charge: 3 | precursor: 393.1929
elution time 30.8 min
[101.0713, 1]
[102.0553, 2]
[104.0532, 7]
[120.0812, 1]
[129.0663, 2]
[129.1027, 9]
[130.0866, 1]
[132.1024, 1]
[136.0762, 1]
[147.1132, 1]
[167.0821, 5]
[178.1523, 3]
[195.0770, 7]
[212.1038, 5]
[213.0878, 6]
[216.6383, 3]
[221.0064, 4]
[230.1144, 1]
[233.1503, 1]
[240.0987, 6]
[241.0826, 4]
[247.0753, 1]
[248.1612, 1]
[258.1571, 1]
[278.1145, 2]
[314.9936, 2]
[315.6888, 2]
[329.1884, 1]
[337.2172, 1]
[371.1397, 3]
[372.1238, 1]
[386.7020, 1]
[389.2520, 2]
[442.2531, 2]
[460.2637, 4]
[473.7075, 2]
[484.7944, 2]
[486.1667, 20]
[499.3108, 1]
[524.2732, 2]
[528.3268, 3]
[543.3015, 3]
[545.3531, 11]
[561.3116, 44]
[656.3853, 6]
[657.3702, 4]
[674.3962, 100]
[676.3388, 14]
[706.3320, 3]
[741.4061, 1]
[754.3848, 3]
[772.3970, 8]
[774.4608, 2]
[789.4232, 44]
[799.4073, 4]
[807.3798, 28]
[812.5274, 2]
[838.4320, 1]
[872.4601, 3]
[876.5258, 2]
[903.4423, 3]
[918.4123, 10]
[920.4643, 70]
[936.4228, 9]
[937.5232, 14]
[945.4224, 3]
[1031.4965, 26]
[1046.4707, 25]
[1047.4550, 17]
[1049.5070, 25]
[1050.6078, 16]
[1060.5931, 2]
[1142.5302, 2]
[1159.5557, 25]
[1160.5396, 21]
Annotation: 101.0713 a1 | 102.0553 E immonium | 104.0532 M immonium | 132.1024 y1 | 230.1144 a2 | 233.1503 y2 | 240.0987 b2-H2O | 241.0826 b2-NH3 | 247.0753 internal-MD | 258.1571 internal-RT | 329.1884 y5-NH3 2+ | 371.1397 b3-H2O | 372.1238 b3-NH3 | 386.7020 y6-NH3 2+ | 389.2520 y3 | 442.2531 internal-ERR | 486.1667 b4-H2O | 528.3268 y4-NH3 | 543.3015 internal-ERRT | 545.3531 y4 | 656.3853 y5-H2O | 657.3702 y5-NH3 | 674.3962 y5 | 772.3970 y6-NH3 | 789.4232 y6 | 903.4423 y7-NH3 | 920.4643 y7 | 945.4224 b7 | 1031.4965 y8-H2O | 1046.4707 b8 | 1049.5070 y8
Peptide candidates:
1. QEMDERRTI: almost certain
Calculated monoisotopic mass: 1176.5557 Da | Error: +1.0 ppm | Intensity explained: 57% | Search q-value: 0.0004 | Protein match: Formin-binding protein 1-like (FNBP1L, Q5T0N5) | Taxon: Homo sapiens | Residues whose order the peaks leave open: none

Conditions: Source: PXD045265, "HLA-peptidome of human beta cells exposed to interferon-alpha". This sample is of Homo sapiens origin. Sample details: strain: ECN90 beta-cell line; material: pancreatic beta cells; treatment: interferon-alpha; fraction: even HPLC fractions pool. Which protease was used? None; the peptides were measured undigested. These spectra were measured on Q Exactive HF.